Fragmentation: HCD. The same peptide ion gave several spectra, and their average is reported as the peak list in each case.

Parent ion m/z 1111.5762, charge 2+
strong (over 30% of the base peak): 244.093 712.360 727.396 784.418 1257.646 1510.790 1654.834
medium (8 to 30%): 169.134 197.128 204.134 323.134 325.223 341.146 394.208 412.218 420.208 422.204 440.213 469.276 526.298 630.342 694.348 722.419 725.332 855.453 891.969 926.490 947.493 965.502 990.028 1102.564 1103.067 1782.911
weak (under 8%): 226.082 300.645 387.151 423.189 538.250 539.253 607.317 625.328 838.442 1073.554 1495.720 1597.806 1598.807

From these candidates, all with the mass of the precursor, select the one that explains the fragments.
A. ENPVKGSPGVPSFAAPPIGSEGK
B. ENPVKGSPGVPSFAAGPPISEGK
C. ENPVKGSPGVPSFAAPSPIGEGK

The answer is B. Matched b and y ions by option: 19 for A, 21 for B and 18 for C.

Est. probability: 99%
Explained peaks: y13 1257.646 | y7 727.396 | y16 1510.790 | y8 784.418 | b7 712.360 | b2 244.093 | y18 1654.834 | y4 420.208 | b10 965.502 | precursor-17^2 1103.067 | y9 855.453 | int. PVK 325.223 | y21^2 990.028 | b3 341.146 | int. PV-28 169.134 | b4 440.213 | y2 204.134 | precursor-18^2 1102.564 | y10 926.490 | a4 412.218 | b7-18 694.348 | int. PVKGS 469.276 | int. PV 197.128 | y6 630.342 | y19^2 891.969 | b3-18 323.134 | y19 1782.911 | b10-18 947.493 | b4-18 422.204 | b6 625.328 | b6-18 607.317 | y17 iso1 1598.807 | b2-18 226.082 | y17 1597.806 | y11 1073.554 | b4-17 423.189